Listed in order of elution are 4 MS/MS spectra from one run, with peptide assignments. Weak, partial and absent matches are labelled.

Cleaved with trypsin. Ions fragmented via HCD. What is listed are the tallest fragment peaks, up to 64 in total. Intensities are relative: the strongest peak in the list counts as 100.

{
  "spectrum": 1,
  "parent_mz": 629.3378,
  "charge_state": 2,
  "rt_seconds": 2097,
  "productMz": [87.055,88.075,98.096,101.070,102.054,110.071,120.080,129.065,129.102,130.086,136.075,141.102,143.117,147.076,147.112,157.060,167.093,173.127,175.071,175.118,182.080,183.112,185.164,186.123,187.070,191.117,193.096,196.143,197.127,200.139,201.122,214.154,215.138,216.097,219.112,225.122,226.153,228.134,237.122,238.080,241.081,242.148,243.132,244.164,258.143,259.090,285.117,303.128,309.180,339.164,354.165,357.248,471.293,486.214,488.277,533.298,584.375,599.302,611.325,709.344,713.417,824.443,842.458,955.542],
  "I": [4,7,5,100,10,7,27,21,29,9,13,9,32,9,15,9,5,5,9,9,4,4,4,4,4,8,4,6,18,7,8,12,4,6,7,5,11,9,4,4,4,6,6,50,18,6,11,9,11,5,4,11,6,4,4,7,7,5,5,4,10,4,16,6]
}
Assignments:
mz,ion
87.055,Imm-N
101.070,Imm-Q
102.054,Imm-E
129.102,y1-H2O
130.086,y1-NH3
147.076,a2
147.112,y1
157.060,b2-H2O
175.071,b2
226.153,y2-H2O
244.164,y2
285.117,b3-H2O
303.128,b3
357.248,y3
471.293,y4
486.214,int. EELN
533.298,y9-H2O++
584.375,y5
713.417,y6
824.443,y7-H2O
842.458,y7
955.542,y8
Top hit: SSQIEELNLPK
Conf.: 0.99
Other possibilities: none found

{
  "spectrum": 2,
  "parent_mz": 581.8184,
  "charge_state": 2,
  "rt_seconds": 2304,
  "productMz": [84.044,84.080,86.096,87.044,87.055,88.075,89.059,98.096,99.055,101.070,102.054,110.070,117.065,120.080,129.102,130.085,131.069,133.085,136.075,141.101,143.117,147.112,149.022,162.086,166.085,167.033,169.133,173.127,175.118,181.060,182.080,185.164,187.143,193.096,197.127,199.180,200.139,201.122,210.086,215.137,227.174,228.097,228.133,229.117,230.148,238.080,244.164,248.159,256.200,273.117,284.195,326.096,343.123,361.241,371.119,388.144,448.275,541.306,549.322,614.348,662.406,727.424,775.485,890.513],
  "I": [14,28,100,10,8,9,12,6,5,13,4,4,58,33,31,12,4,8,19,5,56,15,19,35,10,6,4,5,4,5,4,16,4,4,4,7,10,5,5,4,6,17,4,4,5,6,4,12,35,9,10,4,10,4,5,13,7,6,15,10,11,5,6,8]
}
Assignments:
mz,ion
84.044,Imm-Q-NH3
84.080,Imm-K-NH3
86.096,Imm-L/I
101.070,Imm-Q
117.065,a1
129.102,y1-H2O
130.085,y1-NH3
147.112,y1
230.148,y2-H2O
248.159,y2
273.117,b2
361.241,y3
371.119,b3-NH3
388.144,b3
448.275,y4
549.322,y5
662.406,y6
775.485,y7
890.513,y8
Top hit: [Carbamidomethyl]-SQDLLTSLTK
Conf.: 0.75
Other possibilities: none found

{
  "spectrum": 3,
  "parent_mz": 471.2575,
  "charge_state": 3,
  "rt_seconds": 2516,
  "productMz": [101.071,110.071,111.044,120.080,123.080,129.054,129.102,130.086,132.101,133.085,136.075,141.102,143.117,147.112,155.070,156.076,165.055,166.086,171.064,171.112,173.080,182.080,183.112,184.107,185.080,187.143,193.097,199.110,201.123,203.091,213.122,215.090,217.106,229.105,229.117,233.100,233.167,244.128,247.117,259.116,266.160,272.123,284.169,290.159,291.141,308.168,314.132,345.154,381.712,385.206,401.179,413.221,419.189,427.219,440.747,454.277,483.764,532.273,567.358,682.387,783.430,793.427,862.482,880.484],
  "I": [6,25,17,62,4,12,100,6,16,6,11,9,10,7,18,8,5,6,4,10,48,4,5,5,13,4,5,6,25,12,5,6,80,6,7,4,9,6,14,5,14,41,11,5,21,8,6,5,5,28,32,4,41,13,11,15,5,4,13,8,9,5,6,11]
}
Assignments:
mz,ion
110.071,Imm-H
120.080,Imm-F
129.102,a1
130.086,y1-NH3
147.112,y1
244.128,a2
266.160,y2-H2O
272.123,b2
284.169,y2
308.168,int. GLH
314.132,int. PTD
385.206,b3
427.219,int. PTDI
440.747,y8++
454.277,y4
532.273,b4
567.358,y5
682.387,y6
783.430,y7
862.482,y8-H2O
880.484,y8
Top hit: [Carbamidomethyl]-VDLFPTDIGLHK
Conf.: 0.65
Other possibilities: VD[Carbamidomethyl]LFPTDIGLHK [0.05]

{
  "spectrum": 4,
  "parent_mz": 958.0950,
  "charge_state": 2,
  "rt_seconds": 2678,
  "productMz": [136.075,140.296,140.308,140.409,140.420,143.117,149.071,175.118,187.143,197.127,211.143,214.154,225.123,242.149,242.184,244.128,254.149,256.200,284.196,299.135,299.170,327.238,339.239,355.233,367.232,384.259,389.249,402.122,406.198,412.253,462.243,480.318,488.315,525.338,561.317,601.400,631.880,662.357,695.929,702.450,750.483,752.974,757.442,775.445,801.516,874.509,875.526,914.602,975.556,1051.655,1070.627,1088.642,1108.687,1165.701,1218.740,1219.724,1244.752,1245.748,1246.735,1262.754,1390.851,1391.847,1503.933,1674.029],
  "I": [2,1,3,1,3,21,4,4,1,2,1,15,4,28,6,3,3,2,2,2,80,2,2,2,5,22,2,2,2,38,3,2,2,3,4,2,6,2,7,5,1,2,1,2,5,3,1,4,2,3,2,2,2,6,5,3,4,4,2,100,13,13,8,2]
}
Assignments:
mz,ion
143.117,a1
175.118,y1
214.154,a2
242.149,b2
242.184,int. LK
284.196,int. GLL
299.170,b3
339.239,int. LKP
355.233,int. AGLL
384.259,a4
389.249,y3
412.253,b4
462.243,int. PGGHL
488.315,y4
525.338,b5
601.400,y5
631.880,y12++
695.929,y13++
702.450,y6
750.483,b7
801.516,y7
914.602,y8
1051.655,y9
1108.687,y10
1165.701,y11
1244.752,y12-H2O
1245.748,y12-H2O iso1
1262.754,y12
1390.851,y13
1391.847,y13 iso1
1503.933,y14
1674.029,y16
Top hit: [Carbamidomethyl]-LAGLLKPGGHLVTLVTLR
Conf.: 0.75
Other possibilities: none found